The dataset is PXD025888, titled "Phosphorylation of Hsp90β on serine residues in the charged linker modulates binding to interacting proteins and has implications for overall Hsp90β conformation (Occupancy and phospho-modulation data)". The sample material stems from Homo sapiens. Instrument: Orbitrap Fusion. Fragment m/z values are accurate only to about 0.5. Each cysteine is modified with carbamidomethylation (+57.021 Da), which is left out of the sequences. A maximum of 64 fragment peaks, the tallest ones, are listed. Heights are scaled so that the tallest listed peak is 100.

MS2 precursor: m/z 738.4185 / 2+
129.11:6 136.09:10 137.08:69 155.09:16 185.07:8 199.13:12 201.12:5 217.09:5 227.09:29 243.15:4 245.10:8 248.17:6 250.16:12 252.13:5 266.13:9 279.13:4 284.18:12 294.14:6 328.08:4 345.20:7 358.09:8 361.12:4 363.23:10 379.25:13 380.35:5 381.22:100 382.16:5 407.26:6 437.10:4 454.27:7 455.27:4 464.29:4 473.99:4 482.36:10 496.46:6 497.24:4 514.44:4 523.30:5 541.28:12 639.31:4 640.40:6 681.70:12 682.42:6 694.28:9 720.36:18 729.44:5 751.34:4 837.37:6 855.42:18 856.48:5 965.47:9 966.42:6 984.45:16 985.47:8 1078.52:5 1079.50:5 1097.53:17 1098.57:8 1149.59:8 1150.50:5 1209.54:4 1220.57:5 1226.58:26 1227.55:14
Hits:
  LK(+8.01)ELESQVSGLEK(+8.01) [confident]
Modifications: a heavy SILAC label on K2 and a heavy SILAC label on K13
Share of listed intensity explained: 47%
Bond coverage: 10 of 12
Protein's organism: Homo sapiens
Stretches of unproven order: S6-Q7, G10-L11
Fragment annotation: 137.08 [y1-H2O], 155.09 [y1], 250.16 [b2], 266.13 [y2-H2O], 284.18 [y2], 361.12 [b3-H2O], 379.25 [b3], 380.35 [b3 13C], 454.27 [y4], 464.29 [a4], 523.30 [y5-H2O], 541.28 [y5], 640.40 [y6], 681.70 [y12++], 729.44 [precursor-H2O++], 751.34 [y7-NH3], 837.37 [y8-H2O], 855.42 [y8], 856.48 [y8 13C], 984.45 [y9], 985.47 [y9 13C], 1097.53 [y10], 1098.57 [y10 13C], 1209.54 [y11-NH3], 1226.58 [y11], 1227.55 [y11 13C]